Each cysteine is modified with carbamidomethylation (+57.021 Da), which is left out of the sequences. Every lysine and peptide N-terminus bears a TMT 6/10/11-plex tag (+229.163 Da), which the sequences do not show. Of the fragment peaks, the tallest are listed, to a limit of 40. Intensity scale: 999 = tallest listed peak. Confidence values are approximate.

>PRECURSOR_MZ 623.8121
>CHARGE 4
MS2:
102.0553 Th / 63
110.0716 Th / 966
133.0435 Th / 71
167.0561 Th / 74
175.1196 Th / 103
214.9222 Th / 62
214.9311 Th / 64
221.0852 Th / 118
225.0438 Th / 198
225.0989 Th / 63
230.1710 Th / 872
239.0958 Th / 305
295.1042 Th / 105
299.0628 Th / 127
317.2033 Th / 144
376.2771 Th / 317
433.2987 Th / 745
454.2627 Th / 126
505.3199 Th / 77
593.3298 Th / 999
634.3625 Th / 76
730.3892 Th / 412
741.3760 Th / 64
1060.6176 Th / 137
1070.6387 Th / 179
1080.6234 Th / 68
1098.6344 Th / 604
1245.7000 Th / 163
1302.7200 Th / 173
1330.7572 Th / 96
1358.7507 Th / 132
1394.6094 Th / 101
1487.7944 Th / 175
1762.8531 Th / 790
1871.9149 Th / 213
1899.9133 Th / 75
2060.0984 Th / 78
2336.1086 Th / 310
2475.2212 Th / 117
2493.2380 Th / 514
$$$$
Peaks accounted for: 102.0553 is imm(E), 110.0716 is imm(H), 133.0435 is imm(C(cam)), 230.1710 is whole tag, 317.2033 is b_1, 376.2771 is y_1, 433.2987 is y_2, 454.2627 is b_2, 593.3298 is y_3, 730.3892 is y_4, 741.3760 is b_5, 1070.6387 is a_6, 1080.6234 is b_6-H2O, 1098.6344 is b_6, 1330.7572 is a_8, 1358.7507 is b_8, 1394.6094 is y_9, 1487.7944 is b_9, 1762.8531 is b_11, 1871.9149 is a_12, 1899.9133 is b_12
Ranked matches:
1. SHTGEKPYECDHCGK | high
Molecular formula: C97[13C]12H169N26[15N]3O33S2
Theoretical neutral mass: 2491.2193 Da
Intensity explained: 72%
Observed mass: 2491.219 Da

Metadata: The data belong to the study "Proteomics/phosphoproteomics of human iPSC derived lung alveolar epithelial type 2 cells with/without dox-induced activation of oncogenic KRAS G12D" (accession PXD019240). In terms of species, the sample is from Homo sapiens. Sample details: strain: iPSC line with NKX2-1 GFP and SFTPC tdTomato reporters; material: iPSC-derived alveolar epithelial type 2 cells; genotype: doxycycline-inducible KRAS G12D in AAVS1; extract: whole proteome; tmt mix: doxycycline vs vehicle. Protease used: trypsin. The peptides were measured on Q Exactive HF-X. Processing: isotope clusters collapsed and converted to charge 1; other peaks left as measured.